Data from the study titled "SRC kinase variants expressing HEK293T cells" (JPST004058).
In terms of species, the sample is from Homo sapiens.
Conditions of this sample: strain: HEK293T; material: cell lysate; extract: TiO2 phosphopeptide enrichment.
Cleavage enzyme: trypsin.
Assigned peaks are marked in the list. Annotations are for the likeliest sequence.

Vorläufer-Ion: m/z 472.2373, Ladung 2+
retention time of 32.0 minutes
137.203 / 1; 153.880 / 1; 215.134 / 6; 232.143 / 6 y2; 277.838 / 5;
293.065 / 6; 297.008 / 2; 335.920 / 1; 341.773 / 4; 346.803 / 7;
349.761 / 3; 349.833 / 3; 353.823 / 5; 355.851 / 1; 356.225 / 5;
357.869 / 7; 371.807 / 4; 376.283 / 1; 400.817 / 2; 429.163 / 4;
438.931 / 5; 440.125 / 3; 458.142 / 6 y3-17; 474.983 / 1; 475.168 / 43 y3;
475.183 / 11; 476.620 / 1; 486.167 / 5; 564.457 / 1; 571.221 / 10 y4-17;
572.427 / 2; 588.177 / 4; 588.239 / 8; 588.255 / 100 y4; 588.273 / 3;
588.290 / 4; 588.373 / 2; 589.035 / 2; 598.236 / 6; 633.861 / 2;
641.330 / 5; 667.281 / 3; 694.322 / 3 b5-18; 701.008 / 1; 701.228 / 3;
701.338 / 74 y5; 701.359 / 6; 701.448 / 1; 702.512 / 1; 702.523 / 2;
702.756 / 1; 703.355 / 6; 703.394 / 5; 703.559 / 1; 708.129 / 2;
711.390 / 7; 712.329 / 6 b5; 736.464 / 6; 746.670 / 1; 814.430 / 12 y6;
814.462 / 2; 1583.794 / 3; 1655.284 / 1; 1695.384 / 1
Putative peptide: ELLLY[Phospho]GR
Match probability: 0.99
Close rivals: none found
Mods: phosphorylation on Y5; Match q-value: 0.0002; Source protein: Protein transport protein Sec16A (SEC16A, O15027); Position in protein: 1623-1629; Protein's organism: Homo sapiens; Order not shown by the fragments: G6-R7